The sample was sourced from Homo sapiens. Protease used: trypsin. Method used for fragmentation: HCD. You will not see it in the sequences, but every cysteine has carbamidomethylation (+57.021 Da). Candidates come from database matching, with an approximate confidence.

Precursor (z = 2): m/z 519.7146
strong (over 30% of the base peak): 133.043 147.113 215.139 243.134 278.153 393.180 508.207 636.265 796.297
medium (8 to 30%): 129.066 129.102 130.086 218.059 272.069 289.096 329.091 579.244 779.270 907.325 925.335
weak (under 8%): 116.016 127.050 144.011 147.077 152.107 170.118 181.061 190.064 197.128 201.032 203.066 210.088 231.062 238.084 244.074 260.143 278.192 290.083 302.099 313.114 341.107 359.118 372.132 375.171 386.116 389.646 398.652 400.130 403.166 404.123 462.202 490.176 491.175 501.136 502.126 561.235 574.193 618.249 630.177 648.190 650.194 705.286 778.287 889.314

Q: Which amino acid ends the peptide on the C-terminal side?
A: Lysine, i.e. K.

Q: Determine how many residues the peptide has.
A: 9 residues.

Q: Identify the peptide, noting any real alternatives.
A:
1. LECGAN(+0.98)DMK (almost certain, 99%)

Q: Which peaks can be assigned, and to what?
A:
129.066 internal GA
129.102 y(1)-18
130.086 y(1)-17
133.043 Imm-C(cam)
147.113 y(1)
190.064 internal CG-28
203.066 internal N(+0.98)D-28
215.139 a(2)
218.059 internal CG
231.062 internal N(+0.98)D
243.134 b(2)
260.143 y(2)-18
278.153 y(2)
289.096 internal CGA
302.099 internal AN(+0.98)D
359.118 internal GAN(+0.98)D
375.171 a(3)
389.646 y(7)-18^2
393.180 y(3)
398.652 y(7)^2
403.166 b(3)
404.123 internal CGAN(+0.98)
491.175 y(4)-17
508.207 y(4)
561.235 y(5)-18
579.244 y(5)
618.249 y(6)-18
636.265 y(6)
778.287 y(7)-18
779.270 y(7)-17
796.297 y(7)
907.325 y(8)-18
925.335 y(8)

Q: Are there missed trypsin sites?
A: No missed sites.

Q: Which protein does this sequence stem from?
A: Uromodulin (UMOD, P07911), residues 333 to 341.

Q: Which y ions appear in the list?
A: y1, y2, y3, y4, y5, y6, y7 and y8.